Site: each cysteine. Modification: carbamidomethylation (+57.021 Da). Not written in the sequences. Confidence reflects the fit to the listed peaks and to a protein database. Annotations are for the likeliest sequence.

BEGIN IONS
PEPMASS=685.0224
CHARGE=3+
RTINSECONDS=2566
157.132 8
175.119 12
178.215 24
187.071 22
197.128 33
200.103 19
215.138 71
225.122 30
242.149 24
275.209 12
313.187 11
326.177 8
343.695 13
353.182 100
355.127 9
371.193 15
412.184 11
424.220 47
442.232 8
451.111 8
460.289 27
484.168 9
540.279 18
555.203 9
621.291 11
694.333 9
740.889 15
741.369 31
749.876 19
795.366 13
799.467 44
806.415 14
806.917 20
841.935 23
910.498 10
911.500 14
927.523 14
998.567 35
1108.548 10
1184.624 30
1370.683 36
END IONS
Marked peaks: y2 +KK 275.21 | y4 +GQ 460.29 | y6^2 +PE 343.70 | y7 +L 799.47 | y8 +Q 927.52 | y9 +A 998.57 | y11 +GE 1184.62 | y13 +GE 1370.68 | y14^2 +Q 749.88 | y15^2 +L 806.42 | y16^2 +A 841.94 | b3 +ELQ 371.19 | b4 +A 442.23 | y8-17 910.50 | y14-17^2 741.37 | b2-18 225.12 | b3-18 353.18 | b4-18 424.22 | b11-18 1108.55 | a2 215.14 | internal GE 187.07 | internal QA 200.10 | internal LQ 242.15 | internal LQA 313.19 | internal PEGQ 412.18 | internal PEGQK 540.28 | y15^2 isotope 806.92
Ranking: {"ELQALQGEGEAQLPEGQKK": "99%"}
Mods: none
Elemental formula: C87H145N25O32
Share of listed intensity explained: 80%
Bond coverage: 11 of 18
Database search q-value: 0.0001
Organism: Homo sapiens

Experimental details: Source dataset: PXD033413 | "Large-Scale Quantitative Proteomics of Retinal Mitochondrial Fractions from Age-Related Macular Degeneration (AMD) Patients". Sample origin: Homo sapiens. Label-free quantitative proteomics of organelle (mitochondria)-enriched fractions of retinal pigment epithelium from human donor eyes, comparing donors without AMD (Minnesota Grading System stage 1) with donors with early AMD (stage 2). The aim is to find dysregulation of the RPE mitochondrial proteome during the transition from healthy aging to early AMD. RPE pellets freeze/thawed, differential centrifugation to organelle-enriched fraction; surfactant cocktail extraction, precipitation, on-pellet tryptic digestion; nano-LC (65 cm C18, 180 min) Orbitrap Fusion Lumos DDA, HCD, 240k MS1 (IonStar label-free). Recorded for this sample: material: retinal pigment epithelium, organelle-enriched fraction; clinical group: no AMD (Minnesota Grading System stage 1). Digested with trypsin. The mass spectrometer was Orbitrap Fusion Lumos.